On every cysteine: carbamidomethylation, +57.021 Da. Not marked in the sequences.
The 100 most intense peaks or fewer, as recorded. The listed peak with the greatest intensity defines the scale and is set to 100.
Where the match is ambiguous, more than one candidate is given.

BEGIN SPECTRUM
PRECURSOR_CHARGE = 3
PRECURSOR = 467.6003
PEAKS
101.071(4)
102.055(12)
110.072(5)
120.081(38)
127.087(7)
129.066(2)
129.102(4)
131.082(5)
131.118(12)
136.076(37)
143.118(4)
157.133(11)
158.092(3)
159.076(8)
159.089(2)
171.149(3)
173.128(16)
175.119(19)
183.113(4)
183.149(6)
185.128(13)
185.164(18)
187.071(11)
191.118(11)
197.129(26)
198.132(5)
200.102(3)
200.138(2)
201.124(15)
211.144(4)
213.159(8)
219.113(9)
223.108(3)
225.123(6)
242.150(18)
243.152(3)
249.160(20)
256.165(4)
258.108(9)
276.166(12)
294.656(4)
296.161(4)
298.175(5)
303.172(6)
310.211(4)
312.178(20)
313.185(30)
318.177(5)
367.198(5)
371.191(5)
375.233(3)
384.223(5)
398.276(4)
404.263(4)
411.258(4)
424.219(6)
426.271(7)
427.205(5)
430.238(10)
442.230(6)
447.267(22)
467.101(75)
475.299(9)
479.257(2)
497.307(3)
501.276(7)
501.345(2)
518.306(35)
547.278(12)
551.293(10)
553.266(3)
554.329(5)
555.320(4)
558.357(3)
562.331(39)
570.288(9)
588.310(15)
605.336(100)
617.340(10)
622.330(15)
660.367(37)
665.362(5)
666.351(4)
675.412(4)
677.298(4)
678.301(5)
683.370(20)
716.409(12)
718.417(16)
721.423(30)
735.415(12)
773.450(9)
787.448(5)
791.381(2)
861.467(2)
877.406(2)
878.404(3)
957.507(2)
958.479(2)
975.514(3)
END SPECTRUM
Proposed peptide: LQALAGELSAK[Carbamyl]TR
Confidence in the match: 90%
Elemental formula: C59H105N19O20
Calculated monoisotopic mass: 1399.7783 Da
Backbone bonds with an ion: 11 of 12
Precursor neutral mass: 1399.779 Da
Stretches of unproven order: L1-Q2
Peak annotations:
  101.07 immonium Q
  102.06 immonium E
  158.09 y1-17
  175.12 y1
  225.12 b2-17
  242.15 b2
  243.15 b2 isotope
  256.17 ALA internal
  258.11 AGE internal
  276.17 y2
  294.66 y5-17^2
  296.16 b3-17
  303.17 y5^2
  313.19 b3
  371.19 LAGE internal
  384.22 QALA internal
  398.28 a4
  426.27 b4
  430.24 y3-17
  447.27 y3
  479.26 y9-18^2
  497.31 b5
  501.28 y4-17
  518.31 y4
  554.33 b6
  588.31 y5-17
  605.34 y5
  665.36 b7-18
  666.35 b7-17
  683.37 b7
  718.42 y6
  957.51 y9-18
  975.51 y9

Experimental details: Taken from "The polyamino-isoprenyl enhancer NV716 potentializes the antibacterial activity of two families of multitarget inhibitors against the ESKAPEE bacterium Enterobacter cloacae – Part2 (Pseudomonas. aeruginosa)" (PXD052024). Sample: Pseudomonas aeruginosa BWHPSA046. Sample details: strain: PAO1; material: total cell lysate; extract: streptavidin enrichment of desthiobiotin-clicked proteins. The peptides result from digestion with trypsin. Run on Q Exactive Plus. Multiply charged fragments may be listed at their singly charged m/z, since the data were charge-deconvoluted.